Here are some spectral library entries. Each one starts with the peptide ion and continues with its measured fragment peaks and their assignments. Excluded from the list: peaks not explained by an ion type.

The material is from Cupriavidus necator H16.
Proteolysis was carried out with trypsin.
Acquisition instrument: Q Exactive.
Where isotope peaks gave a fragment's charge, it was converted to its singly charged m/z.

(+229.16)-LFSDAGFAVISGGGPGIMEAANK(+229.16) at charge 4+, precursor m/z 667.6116
120.082 (Intensität 999) [imm(F)]
212.104 (Intensität 45) [internal-GGP]
230.172 (Intensität 237) [cleaved tag]
268.167 (Intensität 56) [internal-PGI]
343.257 (Intensität 47) [b1]
376.278 (Intensität 161) [y1]
490.322 (Intensität 224) [b2]
561.358 (Intensität 181) [y3]
632.397 (Intensität 166) [y4]
692.384 (Intensität 148) [b4]
761.439 (Intensität 131) [y5]
763.422 (Intensität 113) [b5]
820.443 (Intensität 512) [b6]
892.478 (Intensität 231) [y6]
939.515 (Intensität 53) [a7]
967.512 (Intensität 273) [b7]
1038.549 (Intensität 329) [b8]
1137.621 (Intensität 98) [b9]
Confidence: 0.99

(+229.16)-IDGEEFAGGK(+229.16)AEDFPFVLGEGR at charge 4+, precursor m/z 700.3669
102.056 (Intensität 232) [imm(E)]
120.082 (Intensität 999) [imm(F)]
175.120 (Intensität 297) [y1]
230.172 (Intensität 617) [cleaved tag]
232.142 (Intensität 114) [y2]
343.256 (Intensität 105) [b1]
418.207 (Intensität 175) [y4]
458.283 (Intensität 90) [b2]
531.291 (Intensität 161) [y5]
630.360 (Intensität 132) [y6]
644.348 (Intensität 146) [b4]
745.397 (Intensität 102) [a5]
773.390 (Intensität 372) [b5]
777.427 (Intensität 108) [y7]
874.480 (Intensität 240) [y8]
920.456 (Intensität 94) [b6]
1777.904 (Intensität 490) [b13]
1807.960 (Intensität 142) [y15]
1878.992 (Intensität 81) [y16]
Confidence: 0.99